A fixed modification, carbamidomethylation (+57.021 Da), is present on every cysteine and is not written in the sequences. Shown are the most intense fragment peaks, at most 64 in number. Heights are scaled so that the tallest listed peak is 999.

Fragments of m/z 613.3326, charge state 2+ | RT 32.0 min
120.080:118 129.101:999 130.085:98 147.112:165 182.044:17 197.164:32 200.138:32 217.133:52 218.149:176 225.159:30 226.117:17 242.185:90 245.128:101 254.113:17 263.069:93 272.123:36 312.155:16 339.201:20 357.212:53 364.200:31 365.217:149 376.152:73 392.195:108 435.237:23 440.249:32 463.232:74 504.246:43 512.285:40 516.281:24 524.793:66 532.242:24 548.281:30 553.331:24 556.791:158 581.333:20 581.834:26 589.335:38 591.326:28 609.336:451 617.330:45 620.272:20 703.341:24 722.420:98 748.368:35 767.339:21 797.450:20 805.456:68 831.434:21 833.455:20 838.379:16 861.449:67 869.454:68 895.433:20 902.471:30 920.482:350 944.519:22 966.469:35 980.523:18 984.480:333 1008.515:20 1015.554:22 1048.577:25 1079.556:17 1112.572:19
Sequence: LKDM[Oxidation]LPFFAK
Assignment confidence: 99%
Also possible: none in contention
Mods: oxidation on M4
Chemical formula: C59H92N12O14S
Error: -5.7 ppm
Intensity explained: 91%
Bond coverage: 9 of 9
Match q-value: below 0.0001
Species: Flavobacterium johnsoniae
Neutral mass: 1224.651 Da
Residues whose order the peaks leave open: none
Interpreted peaks:
120.080 118 F immonium
129.101 999 y1-H2O
130.085 98 y1-NH3
147.112 165 y1
182.044 17 ?
197.164 32 ?
200.138 32 y2-H2O
217.133 52 int(PF-CO)
218.149 176 y2
225.159 30 b2-NH3
226.117 17 ?
242.185 90 b2
245.128 101 int(PF)
254.113 17 ?
263.069 93 int(DM[Oxidation])
272.123 36 ?
312.155 16 ?
339.201 20 b3-H2O
357.212 53 b3
364.200 31 ?
365.217 149 y3
376.152 73 int(DM[Oxidation]L)
392.195 108 int(PFF)
435.237 23 ?
440.249 32 b4-CH4SO
463.232 74 int(PFFA)
504.246 43 b4
512.285 40 y4
516.281 24 ?
524.793 66 y9-CH4SO++
532.242 24 ?
548.281 30 y9-NH3++
553.331 24 b5-CH4SO
556.791 158 y9++
581.333 20 precursor-CH4SO++
581.834 26 precursor-CH4SO++ 13C
589.335 38 a5
591.326 28 ?
609.336 451 y5
617.330 45 b5
620.272 20 ?
703.341 24 ?
722.420 98 y6
748.368 35 ?
767.339 21 ?
797.450 20 b7-CH4SO
805.456 68 y7-CH4SO
831.434 21 ?
833.455 20 a7
838.379 16 ?
861.449 67 b7
869.454 68 y7
895.433 20 ?
902.471 30 ?
920.482 350 y8-CH4SO
944.519 22 b8-CH4SO
966.469 35 y8-H2O
980.523 18 a8
984.480 333 y8
1008.515 20 b8
1015.554 22 b9-CH4SO
1048.577 25 y9-CH4SO
1079.556 17 b9
1112.572 19 y9

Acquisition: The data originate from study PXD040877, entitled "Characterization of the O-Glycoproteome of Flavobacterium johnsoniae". Sample from Flavobacterium johnsoniae UW101. Digestion was done with trypsin. Instrument = Orbitrap Fusion Lumos.